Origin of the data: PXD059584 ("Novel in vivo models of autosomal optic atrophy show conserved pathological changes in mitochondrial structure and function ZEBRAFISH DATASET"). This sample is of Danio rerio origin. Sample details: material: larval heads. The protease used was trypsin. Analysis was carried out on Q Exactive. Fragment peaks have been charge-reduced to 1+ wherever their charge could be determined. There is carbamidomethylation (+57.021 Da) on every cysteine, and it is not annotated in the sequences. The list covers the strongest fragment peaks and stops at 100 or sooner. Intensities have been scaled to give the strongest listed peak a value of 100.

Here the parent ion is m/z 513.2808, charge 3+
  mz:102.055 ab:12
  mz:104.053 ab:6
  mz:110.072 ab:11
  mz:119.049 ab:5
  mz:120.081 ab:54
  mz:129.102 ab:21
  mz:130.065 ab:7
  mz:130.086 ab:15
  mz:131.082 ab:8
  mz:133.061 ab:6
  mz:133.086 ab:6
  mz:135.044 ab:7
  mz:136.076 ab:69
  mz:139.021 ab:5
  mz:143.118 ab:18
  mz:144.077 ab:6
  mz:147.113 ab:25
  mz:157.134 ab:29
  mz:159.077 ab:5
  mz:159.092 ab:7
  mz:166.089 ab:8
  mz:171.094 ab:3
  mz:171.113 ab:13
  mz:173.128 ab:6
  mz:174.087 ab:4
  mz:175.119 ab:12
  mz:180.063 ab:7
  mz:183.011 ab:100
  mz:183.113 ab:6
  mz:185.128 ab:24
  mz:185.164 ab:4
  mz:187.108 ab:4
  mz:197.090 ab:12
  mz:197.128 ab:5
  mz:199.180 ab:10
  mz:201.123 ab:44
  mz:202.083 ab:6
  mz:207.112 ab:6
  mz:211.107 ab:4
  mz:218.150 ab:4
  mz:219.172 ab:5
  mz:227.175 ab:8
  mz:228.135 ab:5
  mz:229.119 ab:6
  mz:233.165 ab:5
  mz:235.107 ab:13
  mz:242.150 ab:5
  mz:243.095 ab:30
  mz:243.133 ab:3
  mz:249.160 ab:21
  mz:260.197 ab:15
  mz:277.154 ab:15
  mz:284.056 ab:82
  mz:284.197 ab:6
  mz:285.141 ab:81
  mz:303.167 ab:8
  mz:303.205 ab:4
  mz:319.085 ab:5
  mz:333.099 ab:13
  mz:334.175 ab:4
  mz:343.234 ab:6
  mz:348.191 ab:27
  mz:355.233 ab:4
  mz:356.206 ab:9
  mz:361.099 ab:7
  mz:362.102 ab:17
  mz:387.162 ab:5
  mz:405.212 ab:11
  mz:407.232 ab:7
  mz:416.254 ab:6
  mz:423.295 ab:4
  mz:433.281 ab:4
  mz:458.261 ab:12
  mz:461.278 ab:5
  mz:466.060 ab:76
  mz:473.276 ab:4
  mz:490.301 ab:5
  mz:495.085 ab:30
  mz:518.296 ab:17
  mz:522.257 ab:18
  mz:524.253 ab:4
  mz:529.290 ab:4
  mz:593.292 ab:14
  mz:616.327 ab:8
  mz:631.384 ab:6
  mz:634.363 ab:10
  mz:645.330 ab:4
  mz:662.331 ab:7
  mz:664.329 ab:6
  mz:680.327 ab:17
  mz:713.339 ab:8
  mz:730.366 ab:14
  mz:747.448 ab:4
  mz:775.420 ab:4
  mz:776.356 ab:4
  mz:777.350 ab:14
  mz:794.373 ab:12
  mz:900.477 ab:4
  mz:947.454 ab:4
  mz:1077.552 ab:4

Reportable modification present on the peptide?
Yes, oxidation on M12.

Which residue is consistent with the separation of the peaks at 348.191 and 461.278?
With a residue mass of 113.084, leucine or isoleucine (L/I) matches the gap of 113.087.

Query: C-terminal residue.
Lysine, K.

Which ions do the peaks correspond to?
y1 147.113, y2 260.197, y3 407.232, y4 522.257, y5 593.292, y6 680.327, y7 794.373, y10 1077.552, b2 185.128, b3 348.191, b4 461.278, b6 631.384, y1-H2O 129.102, y1-NH3 130.086, y3-CH4SO 343.234, y4-CH4SO 458.261, y6-CH4SO 616.327, y7-H2O 776.356, y7-NH3 777.350, y9-CH4SO 900.477, y9-NH3 947.454, a2 157.134, a4 433.281, internal LLG 284.197, imm(M) 104.053, imm(Y) 136.076

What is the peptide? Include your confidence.
1) IAYLLGLNSADM[+15.9949]LK (very high)